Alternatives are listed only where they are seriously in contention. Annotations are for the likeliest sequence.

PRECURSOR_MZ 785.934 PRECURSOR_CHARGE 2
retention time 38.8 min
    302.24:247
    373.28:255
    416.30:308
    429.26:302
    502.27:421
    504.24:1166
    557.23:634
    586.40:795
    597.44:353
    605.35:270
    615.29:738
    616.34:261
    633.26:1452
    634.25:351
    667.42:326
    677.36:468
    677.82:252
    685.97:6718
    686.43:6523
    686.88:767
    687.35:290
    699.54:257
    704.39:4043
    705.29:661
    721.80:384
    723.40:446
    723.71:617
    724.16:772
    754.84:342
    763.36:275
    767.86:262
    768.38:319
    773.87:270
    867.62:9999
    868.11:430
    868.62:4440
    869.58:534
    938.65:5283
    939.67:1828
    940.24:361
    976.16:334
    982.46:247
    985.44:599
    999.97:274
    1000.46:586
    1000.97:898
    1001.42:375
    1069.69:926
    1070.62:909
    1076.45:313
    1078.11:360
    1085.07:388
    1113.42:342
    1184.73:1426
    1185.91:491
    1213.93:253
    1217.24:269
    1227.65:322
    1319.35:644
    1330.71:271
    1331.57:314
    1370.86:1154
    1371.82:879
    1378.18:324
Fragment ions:
mz,ion
416.30,y4
586.40,y6 +AV
699.54,y7 +I
867.62,y9 +PA
938.65,y10 +A
1069.69,y11 +M
1184.73,y12 +D
1370.86,y13 +W
685.97,y13^2
502.27,b4
633.26,b5 +M
704.39,b6 +A
985.44,b9 +PAI
615.29,b5-18
605.35,a5
616.34,b5-18 isotope
634.25,b5 isotope
705.29,b6 isotope
939.67,y10 isotope
1185.91,y12 isotope
1371.82,y13 isotope
Best match: TVWDMAPAIAVAVVK (very strong)
PTMs: none
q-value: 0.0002
Species: Bifidobacterium longum
Observed mass: 1569.853 Da
Stretches of unproven order: T1-V2, P7-A8, A10-V11, A12-K15

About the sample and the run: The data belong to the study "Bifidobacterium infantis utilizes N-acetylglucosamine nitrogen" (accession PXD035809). Species in the dataset: Bifidobacterium longum subsp. infantis and Bifidobacterium longum subsp. infantis ATCC 15697 = JCM 1222 = DSM 20088. The sample: strain: ATCC 15697 (UMA 272); material: cells; medium: modified MRS with L-cysteine 0.03% only; time: mid-exponential phase. Proteolysis was carried out with trypsin. Spectra were acquired on Orbitrap Fusion. Low-resolution MS/MS; allow 0.5 m/z on fragment masses.